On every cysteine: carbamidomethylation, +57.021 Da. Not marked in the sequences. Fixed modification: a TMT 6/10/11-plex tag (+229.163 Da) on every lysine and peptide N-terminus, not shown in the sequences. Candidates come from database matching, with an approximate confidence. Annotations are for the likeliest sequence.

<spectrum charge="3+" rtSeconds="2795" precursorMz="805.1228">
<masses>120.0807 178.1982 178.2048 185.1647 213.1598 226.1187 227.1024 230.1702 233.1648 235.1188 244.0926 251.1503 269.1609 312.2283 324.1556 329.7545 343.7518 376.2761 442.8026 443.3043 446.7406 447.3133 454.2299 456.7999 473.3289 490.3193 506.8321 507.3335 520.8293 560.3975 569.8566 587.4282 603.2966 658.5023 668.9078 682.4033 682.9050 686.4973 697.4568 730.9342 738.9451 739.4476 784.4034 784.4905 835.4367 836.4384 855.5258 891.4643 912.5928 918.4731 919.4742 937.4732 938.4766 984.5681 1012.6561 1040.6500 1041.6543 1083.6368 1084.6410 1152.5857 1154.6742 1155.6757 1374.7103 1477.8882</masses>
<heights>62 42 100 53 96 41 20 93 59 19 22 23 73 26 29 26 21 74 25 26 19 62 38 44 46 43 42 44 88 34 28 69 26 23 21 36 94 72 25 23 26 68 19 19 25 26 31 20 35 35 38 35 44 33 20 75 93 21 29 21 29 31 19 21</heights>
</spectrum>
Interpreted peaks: whole tag (230.1702), y2-H2O (251.1503), y2 (269.1609), internal PPE (324.1556), b2++ (343.7518), internal VPEQ (454.2299), b4++ (456.7999), b5++ (520.8293), b1 (587.4282), a2 (658.5023), b8++ (682.4033), b2 (686.4973), b9++ (738.9451), b4 (912.5928), y8 (937.4732), a5 (1012.6561), b5 (1040.6500), b5 isotope (1041.6543)
ID: KVPEQPPELPQLDSQHL (prob. 90%)
Modifications: only the fixed ones | Formula: C103[13C]8H179N25[15N]2O32 | Theoretical neutral mass: 2412.3419 Da | Error: +2.0 ppm | Explained intensity: 34% | Bonds covered: 7 of 16 | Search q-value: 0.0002 | Protein match: Nucleobindin-1 (Nucb1, Q02819) | Location: 443-459 | Species: Mus musculus

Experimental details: The sample under study is from Mus musculus. Sample conditions: run type: fraction series; material: liver; genotype: Hlcs floxed; time: 24 h fasted; tmt mix: eGFP-injected control and iCre-injected Hlcs liver knockout; fraction: 2. Proteins were subjected to digestion with trypsin. These are HCD spectra acquired on Orbitrap Fusion Lumos.